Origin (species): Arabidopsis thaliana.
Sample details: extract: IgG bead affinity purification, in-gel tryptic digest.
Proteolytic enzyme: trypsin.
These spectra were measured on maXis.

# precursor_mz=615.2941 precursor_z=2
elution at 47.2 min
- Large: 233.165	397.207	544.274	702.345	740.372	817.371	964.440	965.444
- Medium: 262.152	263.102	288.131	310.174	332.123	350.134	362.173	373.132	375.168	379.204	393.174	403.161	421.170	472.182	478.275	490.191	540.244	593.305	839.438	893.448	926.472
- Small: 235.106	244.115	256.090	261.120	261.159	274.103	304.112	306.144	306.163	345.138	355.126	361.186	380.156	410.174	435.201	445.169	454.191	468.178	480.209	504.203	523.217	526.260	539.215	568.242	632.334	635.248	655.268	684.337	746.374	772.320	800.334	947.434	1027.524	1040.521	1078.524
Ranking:
1) SDTSVFDVFGR | 0.99
Elemental formula: C54H80N14O19; Calculated mass: 1228.5724 Da; Matched intensity: 19%; Measured neutral mass: 1228.574 Da
Matched peaks: 379.204 is y3, 478.275 is y4, 593.305 is y5, 740.372 is y6, 839.438 is y7, 926.472 is y8, 1027.524 is y9, 304.112 is b3, 362.173 is y6-17^2, 373.132 is b4-18